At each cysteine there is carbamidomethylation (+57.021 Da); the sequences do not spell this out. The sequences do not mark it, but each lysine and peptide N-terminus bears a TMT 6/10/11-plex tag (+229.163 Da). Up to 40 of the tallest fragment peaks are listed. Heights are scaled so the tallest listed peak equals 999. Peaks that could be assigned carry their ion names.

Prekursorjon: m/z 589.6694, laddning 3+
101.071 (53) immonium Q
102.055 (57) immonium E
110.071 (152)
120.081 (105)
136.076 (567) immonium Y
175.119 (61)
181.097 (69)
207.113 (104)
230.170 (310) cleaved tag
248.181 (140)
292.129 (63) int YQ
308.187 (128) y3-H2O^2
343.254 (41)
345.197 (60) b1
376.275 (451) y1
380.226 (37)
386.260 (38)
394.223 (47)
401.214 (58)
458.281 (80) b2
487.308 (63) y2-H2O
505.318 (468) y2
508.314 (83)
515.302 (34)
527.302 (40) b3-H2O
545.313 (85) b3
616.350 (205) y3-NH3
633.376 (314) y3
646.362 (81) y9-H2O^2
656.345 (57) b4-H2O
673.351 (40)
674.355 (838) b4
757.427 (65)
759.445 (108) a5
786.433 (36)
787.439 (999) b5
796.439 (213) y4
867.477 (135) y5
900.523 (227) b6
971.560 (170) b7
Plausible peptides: {"DISELIAYQEK": "99%"}
Mods: only the fixed ones; Theoretical neutral mass: 1765.9868 Da; Bond coverage: 10 of 10; Measured neutral mass: 1765.986 Da; Stretches of unproven order: none

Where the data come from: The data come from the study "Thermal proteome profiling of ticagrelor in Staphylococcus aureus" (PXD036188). The biological source of the sample is Staphylococcus aureus. Two-dimensional thermal proteome profiling (temperature and ticagrelor concentration) was used to find proteins whose stability or abundance changes when Staphylococcus aureus lysate or live cells are exposed to the antiplatelet drug ticagrelor. This was part of a study of drug combinations in Gram-positive bacteria, where ticagrelor synergised with cationic antibiotics. Sample conditions: tmt mix: ticagrelor doses and temperatures (2D thermal proteome profiling). The peptides come from proteins digested with trypsin. The instrument used was Q Exactive.